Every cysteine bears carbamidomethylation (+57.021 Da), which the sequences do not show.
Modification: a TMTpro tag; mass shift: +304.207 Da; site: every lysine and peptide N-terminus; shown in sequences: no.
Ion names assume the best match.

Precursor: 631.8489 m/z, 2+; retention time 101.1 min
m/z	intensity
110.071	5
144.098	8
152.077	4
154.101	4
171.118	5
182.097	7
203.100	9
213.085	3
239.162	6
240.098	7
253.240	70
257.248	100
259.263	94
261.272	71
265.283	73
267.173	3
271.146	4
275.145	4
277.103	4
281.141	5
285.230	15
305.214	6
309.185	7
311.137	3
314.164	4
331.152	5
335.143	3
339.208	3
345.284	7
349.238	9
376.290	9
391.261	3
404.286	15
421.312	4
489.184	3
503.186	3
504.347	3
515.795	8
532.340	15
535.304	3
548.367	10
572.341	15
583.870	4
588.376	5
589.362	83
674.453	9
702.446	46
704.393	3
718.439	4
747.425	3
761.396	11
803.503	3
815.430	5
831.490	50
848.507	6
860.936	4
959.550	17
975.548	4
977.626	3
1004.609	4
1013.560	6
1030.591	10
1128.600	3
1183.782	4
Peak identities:
305.214	intact tag
376.290	a1
404.286	b1
504.347	a2
532.340	b2
572.341	b3-NH3
589.362	b3
674.453	a4
702.446	b4
831.490	b5
959.550	b6
1013.560	b7-NH3
1030.591	b7
Rank 1: VQGLEQAVD
Match confidence: 0.99
Modifications: only the fixed ones
Elemental formula: C48[13C]7H92N12[15N]2O19
Mass error: -0.5 ppm
Explained intensity: 31%
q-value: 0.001
Measured neutral mass: 1261.683 Da
Cleavage: one end was not made by the enzyme
Order not shown by the fragments: V8-D9

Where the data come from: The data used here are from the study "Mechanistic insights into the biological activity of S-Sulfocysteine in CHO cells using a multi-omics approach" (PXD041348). The sample originates from Cricetulus griseus. The sample: run type: fraction series; strain: CHO-K1 GS; material: cells; extract: tryptic peptides, high pH reversed-phase fraction; fraction: fraction 1. Enzymatic digestion was performed using trypsin. Recorded on timsTOF Pro.